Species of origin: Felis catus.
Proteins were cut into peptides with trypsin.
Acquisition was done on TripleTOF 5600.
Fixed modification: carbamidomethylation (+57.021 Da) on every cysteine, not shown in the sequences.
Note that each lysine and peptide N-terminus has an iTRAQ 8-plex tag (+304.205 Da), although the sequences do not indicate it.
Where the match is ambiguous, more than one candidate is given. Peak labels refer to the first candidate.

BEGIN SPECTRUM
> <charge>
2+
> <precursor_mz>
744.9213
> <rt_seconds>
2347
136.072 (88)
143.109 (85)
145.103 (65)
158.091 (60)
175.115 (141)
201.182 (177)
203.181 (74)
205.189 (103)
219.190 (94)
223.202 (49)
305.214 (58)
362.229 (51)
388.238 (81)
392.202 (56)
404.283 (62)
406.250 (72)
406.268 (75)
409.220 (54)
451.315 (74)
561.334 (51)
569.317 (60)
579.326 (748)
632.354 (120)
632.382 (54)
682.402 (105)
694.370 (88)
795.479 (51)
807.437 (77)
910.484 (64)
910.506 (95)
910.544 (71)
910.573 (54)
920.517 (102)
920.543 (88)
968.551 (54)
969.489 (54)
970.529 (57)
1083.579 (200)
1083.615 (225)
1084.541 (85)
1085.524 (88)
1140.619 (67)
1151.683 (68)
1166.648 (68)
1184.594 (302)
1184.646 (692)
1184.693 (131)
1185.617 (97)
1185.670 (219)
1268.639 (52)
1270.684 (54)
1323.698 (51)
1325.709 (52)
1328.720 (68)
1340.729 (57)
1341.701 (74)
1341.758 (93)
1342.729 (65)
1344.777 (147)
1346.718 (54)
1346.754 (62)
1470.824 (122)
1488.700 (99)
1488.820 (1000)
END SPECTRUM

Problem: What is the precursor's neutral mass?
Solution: From (m/z − 1.00728) × 2 we get 1487.828 Da.

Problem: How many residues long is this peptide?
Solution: Residues: 10.

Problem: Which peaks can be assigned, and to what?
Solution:
* 579.33 = y5+
* 1083.58 = y9+
* 682.40 = b3+
* 920.52 = y8+
* 910.51 = b5+
* 807.44 = y7+
* 406.27 = b1+
* 1151.68 = b8+
* 158.09 = y1-NH3+
* 569.32 = b2+
* 305.21 = tag ion
* 409.22 = y3+
* 795.48 = b4+

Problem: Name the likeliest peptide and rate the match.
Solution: {"TYLLDGIAYR": 0.99}